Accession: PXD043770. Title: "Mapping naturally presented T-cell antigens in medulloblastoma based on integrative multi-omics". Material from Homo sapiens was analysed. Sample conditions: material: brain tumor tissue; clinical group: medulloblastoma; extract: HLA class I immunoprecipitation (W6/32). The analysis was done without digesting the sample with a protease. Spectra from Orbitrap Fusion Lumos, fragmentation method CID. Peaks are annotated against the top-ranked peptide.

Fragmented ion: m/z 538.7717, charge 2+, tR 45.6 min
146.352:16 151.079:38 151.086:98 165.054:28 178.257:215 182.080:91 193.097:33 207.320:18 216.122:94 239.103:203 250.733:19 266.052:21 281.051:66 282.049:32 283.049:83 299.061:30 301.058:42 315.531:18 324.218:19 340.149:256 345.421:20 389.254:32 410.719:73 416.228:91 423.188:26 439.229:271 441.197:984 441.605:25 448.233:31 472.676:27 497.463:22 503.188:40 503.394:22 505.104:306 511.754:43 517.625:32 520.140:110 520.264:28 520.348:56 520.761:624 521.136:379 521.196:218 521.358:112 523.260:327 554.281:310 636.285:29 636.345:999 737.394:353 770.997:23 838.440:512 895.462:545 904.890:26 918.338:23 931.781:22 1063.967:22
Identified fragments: {"y_1": 182.080, "y_2": 239.103, "y_3": 340.149, "y_4": 441.197, "y_5": 554.281, "b_5": 523.260, "b_6": 636.345, "b_7": 737.394, "b_8": 838.440, "b_9": 895.462, "b_9^2": 448.233, "y_4-H2O": 423.188, "b_8-H2O^2": 410.719, "b_9-H2O^2": 439.229}
Possible peptides:
- HTNGLITTGY	0.98
Mods: none | Elemental formula: C47H73N13O16 | Theoretical neutral mass: 1075.5298 Da | Error: -0.9 ppm | Cleavages seen: 5 of 9 | Neutral mass: 1075.529 Da | Stretches of unproven order: H1-L5